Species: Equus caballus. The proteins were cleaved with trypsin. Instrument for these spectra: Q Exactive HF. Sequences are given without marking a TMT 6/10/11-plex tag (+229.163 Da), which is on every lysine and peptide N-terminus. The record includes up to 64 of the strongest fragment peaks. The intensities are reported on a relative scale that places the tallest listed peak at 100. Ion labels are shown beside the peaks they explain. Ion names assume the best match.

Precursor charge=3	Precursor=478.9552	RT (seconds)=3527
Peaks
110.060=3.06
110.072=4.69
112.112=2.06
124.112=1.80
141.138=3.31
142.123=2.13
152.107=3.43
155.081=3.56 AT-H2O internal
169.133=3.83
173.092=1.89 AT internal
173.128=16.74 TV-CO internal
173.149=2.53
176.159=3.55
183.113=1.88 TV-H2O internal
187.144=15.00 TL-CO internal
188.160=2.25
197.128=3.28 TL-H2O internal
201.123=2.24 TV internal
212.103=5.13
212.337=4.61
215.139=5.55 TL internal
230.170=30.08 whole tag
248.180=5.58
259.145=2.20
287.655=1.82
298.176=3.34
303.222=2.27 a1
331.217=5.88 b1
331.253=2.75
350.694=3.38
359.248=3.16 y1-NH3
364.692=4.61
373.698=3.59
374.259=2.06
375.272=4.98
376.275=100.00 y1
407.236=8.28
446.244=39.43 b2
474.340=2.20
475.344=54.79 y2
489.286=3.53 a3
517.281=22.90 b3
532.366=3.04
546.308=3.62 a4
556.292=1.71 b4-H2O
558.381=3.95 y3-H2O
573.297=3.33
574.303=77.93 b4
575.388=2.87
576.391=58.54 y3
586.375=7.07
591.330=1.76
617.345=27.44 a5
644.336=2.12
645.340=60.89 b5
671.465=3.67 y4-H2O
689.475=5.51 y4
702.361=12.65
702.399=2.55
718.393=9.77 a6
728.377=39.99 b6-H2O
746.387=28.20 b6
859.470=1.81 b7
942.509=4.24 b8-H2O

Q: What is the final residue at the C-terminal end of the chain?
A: Lysine, K.

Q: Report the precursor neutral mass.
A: M = (m/z − 1.00728) × 3 = 1433.844 Da.

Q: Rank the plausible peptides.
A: TDAGATLTVK, 99%

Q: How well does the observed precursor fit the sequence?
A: The calculated m/z is 478.9571, so the error is -4.0 ppm.

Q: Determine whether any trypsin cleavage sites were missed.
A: None.

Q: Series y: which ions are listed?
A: y1, y2, y3 and y4.

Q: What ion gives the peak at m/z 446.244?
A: m/z 446.244 is assigned as b2, that is, the first 2 residues (TD), charge 1+.